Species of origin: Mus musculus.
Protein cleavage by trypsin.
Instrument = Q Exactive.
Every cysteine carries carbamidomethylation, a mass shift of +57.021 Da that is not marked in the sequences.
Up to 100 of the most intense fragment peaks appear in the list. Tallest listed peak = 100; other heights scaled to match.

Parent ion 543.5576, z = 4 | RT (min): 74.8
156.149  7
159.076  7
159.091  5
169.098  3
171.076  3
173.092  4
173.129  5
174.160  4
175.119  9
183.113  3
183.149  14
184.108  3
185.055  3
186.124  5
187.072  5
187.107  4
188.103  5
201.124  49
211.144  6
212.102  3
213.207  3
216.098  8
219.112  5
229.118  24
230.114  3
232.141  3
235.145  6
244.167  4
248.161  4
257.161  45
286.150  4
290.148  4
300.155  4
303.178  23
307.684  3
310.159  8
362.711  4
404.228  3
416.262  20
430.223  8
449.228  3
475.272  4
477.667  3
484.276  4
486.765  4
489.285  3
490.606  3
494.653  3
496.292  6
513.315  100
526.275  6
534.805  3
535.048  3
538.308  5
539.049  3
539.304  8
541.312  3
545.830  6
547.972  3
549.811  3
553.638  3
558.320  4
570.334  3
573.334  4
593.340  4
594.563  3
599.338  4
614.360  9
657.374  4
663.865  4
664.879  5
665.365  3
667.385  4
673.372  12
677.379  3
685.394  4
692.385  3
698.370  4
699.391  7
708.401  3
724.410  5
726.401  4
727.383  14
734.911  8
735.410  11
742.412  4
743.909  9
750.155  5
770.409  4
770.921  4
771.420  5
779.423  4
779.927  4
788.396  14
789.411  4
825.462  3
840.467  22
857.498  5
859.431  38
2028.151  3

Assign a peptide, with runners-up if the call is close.
1) NTGQRAVLKFAAATGATPIAGR (prob. 99%)

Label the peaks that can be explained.
159.08 is internal TG | 173.09 is internal AT | 175.12 is y_1 | 183.15 is internal PI-28 | 188.10 is a_2 | 211.14 is internal PI | 212.10 is internal ATG-18 | 216.10 is b_2 | 219.11 is internal FA | 230.11 is internal ATG | 232.14 is y_2 | 257.16 is y_5^2 | 286.15 is y_3-17 | 290.15 is internal FAA | 303.18 is y_3 | 307.68 is y_6^2 | 362.71 is y_8-18^2 | 416.26 is y_4 | 484.28 is y_11-18^2 | 496.29 is y_5-17 | 513.32 is y_5 | 539.05 is precursor-18^4 | 539.30 is precursor-17^4 | 549.81 is b_10-17^2 | 553.64 is b_17^3 | 558.32 is b_10^2 | 614.36 is y_6 | 657.37 is y_14-18^2 | 664.88 is b_13^2 | 667.39 is y_7-18 | 685.39 is y_7 | 699.39 is a_7 | 724.41 is y_8-18 | 727.38 is b_7 | 734.91 is b_15-18^2 | 735.41 is b_15-18^2 M+1 | 742.41 is y_8 | 743.91 is b_15^2 | 770.92 is b_16-17^2 | 771.42 is b_16-17^2 M+1 | 779.42 is b_16^2 | 779.93 is b_16^2 M+1 | 825.46 is y_9-18 | 840.47 is b_8

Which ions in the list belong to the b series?
b2, b7, b8, b10, b13, b15, b16 and b17.

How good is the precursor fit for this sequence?
We calculate m/z 543.5565, so the error is +1.9 ppm.

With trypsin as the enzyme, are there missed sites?
Cleavage was missed after R5 and K9, for a total of 2.

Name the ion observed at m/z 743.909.
What appears at m/z 743.909 is b_15^2, namely the first 15 residues (NTGQRAVLKFAAATG), charge 2+.